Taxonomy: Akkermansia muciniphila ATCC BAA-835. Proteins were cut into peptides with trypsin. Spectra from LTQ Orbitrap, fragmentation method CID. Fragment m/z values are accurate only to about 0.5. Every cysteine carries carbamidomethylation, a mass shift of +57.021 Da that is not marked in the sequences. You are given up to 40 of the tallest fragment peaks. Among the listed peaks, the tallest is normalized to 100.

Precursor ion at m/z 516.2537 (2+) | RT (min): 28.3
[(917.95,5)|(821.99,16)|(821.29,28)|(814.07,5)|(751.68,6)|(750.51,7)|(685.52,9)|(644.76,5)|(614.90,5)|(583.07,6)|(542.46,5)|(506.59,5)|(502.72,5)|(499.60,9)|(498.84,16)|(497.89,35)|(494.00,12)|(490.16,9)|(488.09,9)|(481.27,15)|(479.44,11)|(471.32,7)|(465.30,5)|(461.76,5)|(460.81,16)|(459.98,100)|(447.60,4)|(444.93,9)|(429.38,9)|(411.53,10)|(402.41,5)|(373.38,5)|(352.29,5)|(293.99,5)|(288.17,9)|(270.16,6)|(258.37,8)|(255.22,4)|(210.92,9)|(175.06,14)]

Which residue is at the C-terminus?
Residue: arginine (R).

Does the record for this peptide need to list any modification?
No reportable modification.

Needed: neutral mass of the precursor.
Applying (m/z − 1.00728) × 2 yields 1030.493 Da.

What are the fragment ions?
- 175.06: y(1)
- 490.16: y(3)
- 821.29: y(6)
- 459.98: y(7)²⁺
- 210.92: b(2)

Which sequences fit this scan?
  LPAEMWER (confidence 0.99)

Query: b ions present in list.
b2.

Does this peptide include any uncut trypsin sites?
No, none.

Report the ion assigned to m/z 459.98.
The ion y(7)²⁺ gives the peak at m/z 459.98; it corresponds to the last 7 residues (PAEMWER), charge 2+.